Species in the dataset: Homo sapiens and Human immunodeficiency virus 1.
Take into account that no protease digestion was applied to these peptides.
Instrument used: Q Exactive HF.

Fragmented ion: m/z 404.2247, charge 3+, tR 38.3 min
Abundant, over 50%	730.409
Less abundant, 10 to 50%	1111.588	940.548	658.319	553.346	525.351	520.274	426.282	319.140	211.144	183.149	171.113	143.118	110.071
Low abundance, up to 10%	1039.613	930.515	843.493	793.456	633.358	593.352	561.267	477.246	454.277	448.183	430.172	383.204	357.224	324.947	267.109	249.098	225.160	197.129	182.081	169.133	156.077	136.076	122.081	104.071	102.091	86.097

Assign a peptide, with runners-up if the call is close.
VTRPVPLEHY (0.99)

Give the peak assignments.
imm(L/I) (86.097) | imm(H) (110.071) | imm(Y) (136.076) | y1 (182.081) | y2 (319.140) | b3 (357.224) | a4 (426.282) | y3-H2O (430.172) | y3 (448.183) | b4 (454.277) | internal-PLEH (477.246) | a5 (525.351) | b5 (553.346) | y4 (561.267) | y5 (658.319) | y9 (1111.588)
Likely interfering peptide: VAVPLPLHRAH, charge 3, m/z 403.91; its peaks: y1 (156.077) | b2 (171.113) | y4 (520.274) | y5 (633.358) | y6 (730.409) | y7 (843.493) | y8 (940.548) | y9 (1039.613)